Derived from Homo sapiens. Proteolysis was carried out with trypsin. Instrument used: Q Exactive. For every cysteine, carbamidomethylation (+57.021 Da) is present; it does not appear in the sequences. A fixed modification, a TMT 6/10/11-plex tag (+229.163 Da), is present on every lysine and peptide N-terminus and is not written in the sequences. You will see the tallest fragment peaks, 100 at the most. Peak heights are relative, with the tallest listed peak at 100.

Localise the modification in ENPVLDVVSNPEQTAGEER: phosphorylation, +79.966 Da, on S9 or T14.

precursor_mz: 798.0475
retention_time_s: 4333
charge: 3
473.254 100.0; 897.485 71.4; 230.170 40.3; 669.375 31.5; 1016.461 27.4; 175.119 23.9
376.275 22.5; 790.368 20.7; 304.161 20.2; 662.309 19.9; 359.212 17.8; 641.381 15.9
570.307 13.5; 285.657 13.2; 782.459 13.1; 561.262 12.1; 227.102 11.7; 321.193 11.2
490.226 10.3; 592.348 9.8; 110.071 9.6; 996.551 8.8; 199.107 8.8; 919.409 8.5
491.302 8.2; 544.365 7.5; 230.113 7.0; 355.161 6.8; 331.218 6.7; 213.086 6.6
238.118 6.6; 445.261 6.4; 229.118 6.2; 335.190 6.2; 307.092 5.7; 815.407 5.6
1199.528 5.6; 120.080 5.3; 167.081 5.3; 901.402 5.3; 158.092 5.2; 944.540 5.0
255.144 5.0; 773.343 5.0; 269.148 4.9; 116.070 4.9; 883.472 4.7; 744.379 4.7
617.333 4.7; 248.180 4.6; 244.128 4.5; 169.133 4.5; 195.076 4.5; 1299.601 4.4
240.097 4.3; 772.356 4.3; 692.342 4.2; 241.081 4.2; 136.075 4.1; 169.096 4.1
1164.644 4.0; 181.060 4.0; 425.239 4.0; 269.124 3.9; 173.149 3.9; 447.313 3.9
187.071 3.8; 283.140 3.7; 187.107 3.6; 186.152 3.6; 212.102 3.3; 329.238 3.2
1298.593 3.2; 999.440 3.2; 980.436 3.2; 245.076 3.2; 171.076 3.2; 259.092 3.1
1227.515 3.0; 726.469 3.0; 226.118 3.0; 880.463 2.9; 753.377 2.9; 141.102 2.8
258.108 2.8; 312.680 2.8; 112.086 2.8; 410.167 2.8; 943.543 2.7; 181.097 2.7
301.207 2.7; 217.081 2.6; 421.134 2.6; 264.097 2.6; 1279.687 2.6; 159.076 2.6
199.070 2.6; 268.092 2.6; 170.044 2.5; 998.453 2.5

Modified at S9: ENPVLDVVS[+79.9663]NPEQTAGEER. Evidence: y6 at 662.309, y7 at 790.368 and y9 at 1016.461. Fits S9. Does not fit T14.

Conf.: very high
Fragment ions:
112.086  immonium R-NH3
158.092  y1-NH3
159.076  GE-CO internal
175.119  y1
187.071  GE internal
199.107  PE-CO internal
212.102  NP internal
227.102  PE internal
229.118  LD internal
230.113  QT internal
230.170  tag ion
240.097  EQ-H2O internal
241.081  EE-H2O internal
258.108  EQ internal
259.092  EE internal
304.161  y2
331.218  a1
355.161  PEQ internal
359.212  b1
425.239  PVLD internal
445.261  a2
473.254  b2
490.226  y4
561.262  y5
570.307  b3
641.381  a4
662.309  y6
669.375  b4
772.356  y7-H2O
773.343  y7-NH3
782.459  b5
790.368  y7
880.463  b6-NH3
897.485  b6
901.402  y8-H2O
919.409  y8
996.551  b7
998.453  y9-H2O
999.440  y9-NH3
1016.461  y9
1164.644  b9-H3PO4
1199.528  y11-H3PO4
1298.593  y12-H3PO4
1299.601  y12-H3PO4 iso1